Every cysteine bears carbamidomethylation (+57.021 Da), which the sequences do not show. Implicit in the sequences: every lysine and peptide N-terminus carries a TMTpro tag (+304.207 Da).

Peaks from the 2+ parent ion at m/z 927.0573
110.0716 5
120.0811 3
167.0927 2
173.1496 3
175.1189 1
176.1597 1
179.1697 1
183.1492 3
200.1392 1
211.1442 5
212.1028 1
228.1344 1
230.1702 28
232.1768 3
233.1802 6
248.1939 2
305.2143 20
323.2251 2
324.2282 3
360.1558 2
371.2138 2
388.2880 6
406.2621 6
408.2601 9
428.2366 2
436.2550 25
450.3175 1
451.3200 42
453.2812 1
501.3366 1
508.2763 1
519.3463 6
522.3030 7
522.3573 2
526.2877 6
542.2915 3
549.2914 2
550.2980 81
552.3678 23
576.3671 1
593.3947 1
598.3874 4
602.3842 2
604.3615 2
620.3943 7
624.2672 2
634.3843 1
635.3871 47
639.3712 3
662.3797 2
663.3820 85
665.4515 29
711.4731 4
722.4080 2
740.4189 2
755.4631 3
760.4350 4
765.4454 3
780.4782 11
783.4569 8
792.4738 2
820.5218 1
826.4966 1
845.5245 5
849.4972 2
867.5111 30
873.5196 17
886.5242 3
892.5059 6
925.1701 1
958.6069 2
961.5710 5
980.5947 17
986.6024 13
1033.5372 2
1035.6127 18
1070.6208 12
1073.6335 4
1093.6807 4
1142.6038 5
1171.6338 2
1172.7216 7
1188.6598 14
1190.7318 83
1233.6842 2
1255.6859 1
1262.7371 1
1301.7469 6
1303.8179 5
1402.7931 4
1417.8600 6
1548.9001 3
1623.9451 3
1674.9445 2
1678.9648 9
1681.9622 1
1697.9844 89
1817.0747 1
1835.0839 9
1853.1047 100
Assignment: MNIPLLSDLTK
Match confidence: 99%
PTMs: only the fixed ones
Formula: C71[13C]14H147N15[15N]4O23S
Calculated mass: 1852.0989 Da
Mass error: +0.6 ppm
Matched intensity: 69%
Bond coverage: 10 of 10
Protein: Thioredoxin-dependent peroxide reductase, mitochondrial (PRDX3, A0A9F2QC88)
Taxon: Python bivittatus
Cleavage: one end was not made by the enzyme
Order taken from the database: none
Fragment assignments: 451.3200 [y1+]; 552.3678 [y2+]; 665.4515 [y3+]; 780.4782 [y4+]; 867.5111 [y5+]; 980.5947 [y6+]; 1093.6807 [y7+]; 1190.7318 [y8+]; 1303.8179 [y9+]; 1417.8600 [y10+]; 436.2550 [b1+]; 550.2980 [b2+]; 663.3820 [b3+]; 760.4350 [b4+]; 873.5196 [b5+]; 986.6024 [b6+]; 1073.6335 [b7+]; 1188.6598 [b8+]; 1301.7469 [b9+]; 1402.7931 [b10+]; 849.4972 [y5-H2O+]; 1172.7216 [y8-H2O+]; 1171.6338 [b8-NH3+]; 408.2601 [a1+]; 522.3030 [a2+]; 635.3871 [a3+]; 845.5245 [a5+]; 958.6069 [a6+]; 1853.1047 [parent+]; 183.1492 [IP-CO internal]; 200.1392 [NI-CO internal]; 211.1442 [IP internal]; 228.1344 [NI internal]; 324.2282 [IPL internal]; 526.2877 [PLLSD internal]; 639.3712 [PLLSDL internal]; 305.2143 [cleaved tag]

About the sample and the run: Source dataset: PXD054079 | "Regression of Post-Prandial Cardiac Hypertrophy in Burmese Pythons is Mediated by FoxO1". Sample: Python bivittatus. The sample: material: heart ventricle tissue; mixed: pooled feeding timepoints (TMT multiplex). The peptides result from digestion with trypsin. Spectra were acquired on Q Exactive HF-X. Note that fragments of known charge are reported as if singly charged.